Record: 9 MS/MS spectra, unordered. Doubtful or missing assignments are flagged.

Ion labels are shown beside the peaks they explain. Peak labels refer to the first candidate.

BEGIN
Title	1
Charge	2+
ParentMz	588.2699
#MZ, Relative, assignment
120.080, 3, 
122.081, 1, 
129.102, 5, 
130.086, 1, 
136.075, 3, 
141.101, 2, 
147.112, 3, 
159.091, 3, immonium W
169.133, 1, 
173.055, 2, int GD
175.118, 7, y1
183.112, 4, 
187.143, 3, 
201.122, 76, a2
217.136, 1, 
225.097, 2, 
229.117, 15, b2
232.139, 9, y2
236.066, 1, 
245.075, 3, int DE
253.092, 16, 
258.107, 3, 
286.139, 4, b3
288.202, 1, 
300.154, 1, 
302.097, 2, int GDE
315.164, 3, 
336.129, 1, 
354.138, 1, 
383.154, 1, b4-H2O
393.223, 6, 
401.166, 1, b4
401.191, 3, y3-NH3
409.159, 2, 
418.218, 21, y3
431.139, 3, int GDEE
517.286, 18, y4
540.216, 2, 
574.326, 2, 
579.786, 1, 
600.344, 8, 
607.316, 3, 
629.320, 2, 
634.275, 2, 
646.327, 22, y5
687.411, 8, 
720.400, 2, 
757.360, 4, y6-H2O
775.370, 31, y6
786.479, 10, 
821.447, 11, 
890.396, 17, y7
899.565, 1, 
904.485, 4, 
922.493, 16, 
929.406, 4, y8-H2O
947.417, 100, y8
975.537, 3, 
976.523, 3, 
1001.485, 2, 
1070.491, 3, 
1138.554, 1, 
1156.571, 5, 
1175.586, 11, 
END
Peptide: DLGDEEVWGR (99%)

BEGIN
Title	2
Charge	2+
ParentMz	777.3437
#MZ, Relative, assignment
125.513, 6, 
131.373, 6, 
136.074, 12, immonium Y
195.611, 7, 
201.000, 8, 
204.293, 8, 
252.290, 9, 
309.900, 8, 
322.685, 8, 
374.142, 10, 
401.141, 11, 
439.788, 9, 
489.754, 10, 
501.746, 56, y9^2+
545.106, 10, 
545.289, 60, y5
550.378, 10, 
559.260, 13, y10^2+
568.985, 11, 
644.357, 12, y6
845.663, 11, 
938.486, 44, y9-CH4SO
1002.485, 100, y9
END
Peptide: ESGYDPNM[Oxidation]VPDSVK (90%)

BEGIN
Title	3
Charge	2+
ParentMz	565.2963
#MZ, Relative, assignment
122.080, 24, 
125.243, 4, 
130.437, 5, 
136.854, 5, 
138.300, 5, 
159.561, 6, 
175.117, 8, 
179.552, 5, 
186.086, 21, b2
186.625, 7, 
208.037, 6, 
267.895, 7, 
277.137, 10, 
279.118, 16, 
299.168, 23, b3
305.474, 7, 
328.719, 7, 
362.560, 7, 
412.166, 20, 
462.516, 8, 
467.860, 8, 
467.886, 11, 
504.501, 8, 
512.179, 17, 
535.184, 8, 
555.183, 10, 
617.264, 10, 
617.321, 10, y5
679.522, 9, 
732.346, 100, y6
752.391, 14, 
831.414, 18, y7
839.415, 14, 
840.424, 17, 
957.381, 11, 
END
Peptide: ANIVDVNQEK (90%)

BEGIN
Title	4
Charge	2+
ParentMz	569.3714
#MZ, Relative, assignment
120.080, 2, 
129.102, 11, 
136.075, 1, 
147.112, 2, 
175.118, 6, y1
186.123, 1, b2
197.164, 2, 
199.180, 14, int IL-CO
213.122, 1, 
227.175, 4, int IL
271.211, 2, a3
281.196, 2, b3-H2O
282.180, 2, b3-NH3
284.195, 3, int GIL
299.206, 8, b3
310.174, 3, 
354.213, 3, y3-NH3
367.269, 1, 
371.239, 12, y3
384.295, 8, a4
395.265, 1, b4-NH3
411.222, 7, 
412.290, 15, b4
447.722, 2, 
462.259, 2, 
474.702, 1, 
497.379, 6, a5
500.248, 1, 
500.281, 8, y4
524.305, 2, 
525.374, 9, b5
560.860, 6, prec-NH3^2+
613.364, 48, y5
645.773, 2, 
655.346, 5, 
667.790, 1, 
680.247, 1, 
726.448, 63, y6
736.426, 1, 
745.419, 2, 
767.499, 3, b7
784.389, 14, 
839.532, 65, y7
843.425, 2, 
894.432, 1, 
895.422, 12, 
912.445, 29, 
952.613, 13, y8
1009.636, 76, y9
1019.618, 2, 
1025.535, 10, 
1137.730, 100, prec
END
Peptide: KGILIIEPVR (99%)

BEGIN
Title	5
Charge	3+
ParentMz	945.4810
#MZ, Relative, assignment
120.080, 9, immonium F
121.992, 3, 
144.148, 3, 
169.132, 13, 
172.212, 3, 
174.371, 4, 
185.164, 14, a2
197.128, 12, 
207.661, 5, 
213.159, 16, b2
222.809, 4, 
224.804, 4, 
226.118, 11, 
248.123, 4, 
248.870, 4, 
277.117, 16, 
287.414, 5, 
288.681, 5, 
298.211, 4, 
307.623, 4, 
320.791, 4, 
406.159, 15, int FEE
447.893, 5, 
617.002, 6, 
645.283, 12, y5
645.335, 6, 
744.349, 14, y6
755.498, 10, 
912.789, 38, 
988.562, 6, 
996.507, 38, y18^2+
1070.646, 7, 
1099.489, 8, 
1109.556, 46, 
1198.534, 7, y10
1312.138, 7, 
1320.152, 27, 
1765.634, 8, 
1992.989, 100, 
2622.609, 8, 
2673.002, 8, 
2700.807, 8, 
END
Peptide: IVFEEPQPGVTIVNLTHTDVPEEDR (60%) / something unlisted (40%)

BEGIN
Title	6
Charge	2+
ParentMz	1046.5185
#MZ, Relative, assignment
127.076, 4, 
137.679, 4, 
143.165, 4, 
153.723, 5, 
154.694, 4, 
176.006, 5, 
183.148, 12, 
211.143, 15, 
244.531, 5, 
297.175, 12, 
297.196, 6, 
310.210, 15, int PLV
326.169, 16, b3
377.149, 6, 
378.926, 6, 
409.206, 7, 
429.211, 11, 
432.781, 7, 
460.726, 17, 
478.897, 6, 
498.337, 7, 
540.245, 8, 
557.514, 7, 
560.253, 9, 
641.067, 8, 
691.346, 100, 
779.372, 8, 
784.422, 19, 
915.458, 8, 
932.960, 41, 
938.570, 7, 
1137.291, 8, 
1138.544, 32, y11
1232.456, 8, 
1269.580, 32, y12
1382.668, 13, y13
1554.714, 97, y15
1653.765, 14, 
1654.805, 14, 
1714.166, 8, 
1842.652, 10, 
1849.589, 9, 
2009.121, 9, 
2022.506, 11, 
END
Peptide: IDPLVGDLMTSFQAADSGVR (90%)

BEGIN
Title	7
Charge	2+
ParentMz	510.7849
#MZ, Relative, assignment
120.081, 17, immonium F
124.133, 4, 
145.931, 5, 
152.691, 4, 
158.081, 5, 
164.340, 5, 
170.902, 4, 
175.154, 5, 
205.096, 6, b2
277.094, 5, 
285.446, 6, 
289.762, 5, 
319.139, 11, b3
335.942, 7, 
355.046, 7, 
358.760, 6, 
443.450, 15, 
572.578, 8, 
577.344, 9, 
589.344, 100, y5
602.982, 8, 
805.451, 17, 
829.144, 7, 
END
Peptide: FGNLPFGLR (90%)

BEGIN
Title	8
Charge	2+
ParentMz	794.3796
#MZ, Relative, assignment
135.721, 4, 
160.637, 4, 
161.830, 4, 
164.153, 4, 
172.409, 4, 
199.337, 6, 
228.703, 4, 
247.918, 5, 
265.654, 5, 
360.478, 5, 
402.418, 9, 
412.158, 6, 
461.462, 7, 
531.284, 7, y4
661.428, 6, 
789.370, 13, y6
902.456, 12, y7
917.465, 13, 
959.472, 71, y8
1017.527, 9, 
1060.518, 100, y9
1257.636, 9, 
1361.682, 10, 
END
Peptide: SEDPVTGIEENLER (90%)

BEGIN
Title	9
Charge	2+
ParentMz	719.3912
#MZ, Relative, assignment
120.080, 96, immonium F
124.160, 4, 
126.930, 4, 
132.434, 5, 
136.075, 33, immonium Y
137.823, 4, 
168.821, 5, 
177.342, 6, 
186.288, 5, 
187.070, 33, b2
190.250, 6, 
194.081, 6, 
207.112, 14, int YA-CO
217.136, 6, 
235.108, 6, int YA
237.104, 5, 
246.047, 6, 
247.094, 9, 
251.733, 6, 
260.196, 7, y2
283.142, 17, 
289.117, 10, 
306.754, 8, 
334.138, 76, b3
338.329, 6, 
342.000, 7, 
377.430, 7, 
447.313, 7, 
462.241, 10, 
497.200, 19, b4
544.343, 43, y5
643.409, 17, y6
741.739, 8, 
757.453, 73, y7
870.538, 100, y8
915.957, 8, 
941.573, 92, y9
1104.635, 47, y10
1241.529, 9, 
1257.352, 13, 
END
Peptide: DAFYALNVNGILK (99%)

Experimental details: Organism(s): Arabidopsis thaliana. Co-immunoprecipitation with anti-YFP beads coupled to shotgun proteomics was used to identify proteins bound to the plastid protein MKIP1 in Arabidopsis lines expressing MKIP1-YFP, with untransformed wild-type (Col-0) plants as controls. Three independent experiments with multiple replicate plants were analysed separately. Cleavage enzyme: trypsin. Note that the instrument was Q Exactive. These are deconvoluted peaks, so an ion of higher charge, the precursor included, can appear at its 1+ m/z.